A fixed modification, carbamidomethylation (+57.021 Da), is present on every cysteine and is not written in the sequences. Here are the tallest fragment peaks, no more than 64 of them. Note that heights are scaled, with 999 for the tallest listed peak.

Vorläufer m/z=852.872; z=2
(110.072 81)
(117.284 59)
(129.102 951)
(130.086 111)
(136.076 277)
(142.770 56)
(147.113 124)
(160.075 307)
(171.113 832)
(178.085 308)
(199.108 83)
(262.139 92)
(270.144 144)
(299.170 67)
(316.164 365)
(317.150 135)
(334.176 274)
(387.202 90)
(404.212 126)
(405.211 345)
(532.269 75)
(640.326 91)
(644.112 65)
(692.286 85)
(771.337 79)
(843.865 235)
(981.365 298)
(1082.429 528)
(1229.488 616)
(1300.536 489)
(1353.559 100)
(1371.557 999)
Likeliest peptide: (+42.01)-YKAAFTECCQAADK (50%) or YK(+42.01)AAFTECCQAADK (40%)
Precursor neutral mass: 1703.729 Da
Labelled peaks (first sequence): 147.113 y1, 262.139 y2, 404.212 y4, 532.269 y5, 981.365 y8, 1082.429 y9, 1229.488 y10, 1300.536 y11, 1371.557 y12, 334.176 b2, 405.211 b3, 129.102 y1-H2O, 130.086 y1-NH3, 1353.559 y12-H2O, 316.164 b2-H2O, 317.150 b2-NH3, 387.202 b3-H2O, 178.085 a1, 843.865 precursor-H2O++, 136.076 imm. Y

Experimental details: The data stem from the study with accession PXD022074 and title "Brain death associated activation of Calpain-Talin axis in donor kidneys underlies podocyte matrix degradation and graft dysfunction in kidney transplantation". This one is from Homo sapiens. Conditions of this sample: run type: fraction series; material: kidney cortex biopsy, pooled; fraction: gel slice 11. Protease used: trypsin. Instrument of acquisition: Q Exactive HF.